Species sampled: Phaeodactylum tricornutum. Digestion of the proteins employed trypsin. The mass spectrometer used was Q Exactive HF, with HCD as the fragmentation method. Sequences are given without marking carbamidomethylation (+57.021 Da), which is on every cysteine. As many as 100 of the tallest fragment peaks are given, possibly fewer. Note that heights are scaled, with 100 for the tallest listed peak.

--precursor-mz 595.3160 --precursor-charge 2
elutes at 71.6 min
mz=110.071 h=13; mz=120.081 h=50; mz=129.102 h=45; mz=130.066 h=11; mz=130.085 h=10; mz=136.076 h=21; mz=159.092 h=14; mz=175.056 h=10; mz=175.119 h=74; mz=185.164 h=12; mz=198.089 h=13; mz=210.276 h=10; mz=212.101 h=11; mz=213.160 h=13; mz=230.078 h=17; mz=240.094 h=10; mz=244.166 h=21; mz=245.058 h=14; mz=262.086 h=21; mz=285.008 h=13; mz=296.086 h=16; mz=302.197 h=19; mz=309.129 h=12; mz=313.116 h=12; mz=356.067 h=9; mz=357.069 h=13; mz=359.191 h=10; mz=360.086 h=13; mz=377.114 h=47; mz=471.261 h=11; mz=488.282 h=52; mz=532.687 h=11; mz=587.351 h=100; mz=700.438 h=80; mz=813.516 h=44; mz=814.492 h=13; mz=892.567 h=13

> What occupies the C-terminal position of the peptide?
Arginine, written R.

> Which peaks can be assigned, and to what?
y1+ = 175.119, y4+ = 488.282, y5+ = 587.351, y6+ = 700.438, y7+ = 813.516, b2+ = 262.086, b3+ = 377.114, y4-NH3+ = 471.261, b2-CH4SO+ = 198.089, b2-NH3+ = 245.058, b3-CH4SO+ = 313.116, b3-NH3+ = 360.086, int LV-CO = 185.164, int LV = 213.160, int ND = 230.078

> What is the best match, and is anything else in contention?
M(ox)NDLLVALER (confidence 99%)

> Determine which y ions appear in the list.
y1, y4, y5, y6 and y7.

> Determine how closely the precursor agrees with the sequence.
Taking 595.3159 as the calculated m/z, the error equals +0.2 ppm.

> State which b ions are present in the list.
b2 and b3.